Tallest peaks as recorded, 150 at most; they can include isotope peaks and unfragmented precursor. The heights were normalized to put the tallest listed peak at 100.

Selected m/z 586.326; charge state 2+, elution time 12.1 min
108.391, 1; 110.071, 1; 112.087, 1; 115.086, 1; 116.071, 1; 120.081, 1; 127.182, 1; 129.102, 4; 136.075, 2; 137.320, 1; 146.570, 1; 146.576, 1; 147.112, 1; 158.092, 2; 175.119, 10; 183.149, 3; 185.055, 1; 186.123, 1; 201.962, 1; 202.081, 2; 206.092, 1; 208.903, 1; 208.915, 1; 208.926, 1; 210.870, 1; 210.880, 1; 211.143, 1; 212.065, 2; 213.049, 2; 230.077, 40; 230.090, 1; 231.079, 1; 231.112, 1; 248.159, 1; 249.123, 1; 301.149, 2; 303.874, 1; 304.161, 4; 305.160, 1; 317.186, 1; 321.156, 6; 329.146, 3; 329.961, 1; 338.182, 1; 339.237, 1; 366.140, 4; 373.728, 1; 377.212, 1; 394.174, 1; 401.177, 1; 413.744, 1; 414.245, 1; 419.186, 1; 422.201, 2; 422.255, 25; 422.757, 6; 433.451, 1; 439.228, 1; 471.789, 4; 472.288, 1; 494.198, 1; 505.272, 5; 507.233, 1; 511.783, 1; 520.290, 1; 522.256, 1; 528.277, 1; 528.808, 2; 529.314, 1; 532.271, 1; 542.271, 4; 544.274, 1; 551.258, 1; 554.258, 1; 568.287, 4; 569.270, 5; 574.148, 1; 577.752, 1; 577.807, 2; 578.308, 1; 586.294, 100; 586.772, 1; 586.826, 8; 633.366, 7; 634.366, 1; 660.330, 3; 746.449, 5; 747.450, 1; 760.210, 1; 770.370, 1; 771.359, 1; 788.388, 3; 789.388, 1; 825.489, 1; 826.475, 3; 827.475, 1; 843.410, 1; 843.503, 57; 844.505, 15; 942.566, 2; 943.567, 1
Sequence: DNVPLKQTTR (prob. 0.99)
Monoisotopic mass: 1170.6357 Da; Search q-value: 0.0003; Protein match: Titin (TTN, Q8WZ42); Position in protein: 23111-23120; Organism: Homo sapiens; Neutral mass: 1170.637 Da
Fragment matches:
y7: 843.503
b2: 230.077
y7++: 422.255
y7 M+1: 844.505
y1: 175.119
y5: 633.366
y7++ M+1: 422.757
y6: 746.449
y4: 505.272
y8++: 471.789
b3: 329.146
y7-NH3: 826.475
int(PL-CO): 183.149
a2: 202.081
b2-H2O: 212.065
b2-NH3: 213.049
y1-NH3: 158.092
y8: 942.566
p-NH3++: 577.807
a3: 301.149
y9++: 528.808
b2 M+1: 231.079
int(PL): 211.143
int(PLK): 339.237
y3: 377.212
y8++ M+1: 472.288
b5-NH3: 522.256
y5++: 317.186
y6 M+1: 747.450
y5 M+1: 634.366
y9-NH3++: 520.290
y7-H2O: 825.489
p-NH3++ M+1: 578.308
y7-NH3 M+1: 827.475
y9++ M+1: 529.314
y6++: 373.728
y8 M+1: 943.567
R-NH3 immonium: 112.087
y7-NH3++: 413.744

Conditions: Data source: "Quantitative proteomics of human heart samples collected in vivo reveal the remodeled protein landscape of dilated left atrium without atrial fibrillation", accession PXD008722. Material from Homo sapiens was analysed. Recorded for this sample: material: right atrium biopsy; clinical group: mitral valve regurgitation; fraction: 6. Digest: trypsin. Tandem mass spectra were obtained on Q Exactive by means of HCD fragmentation.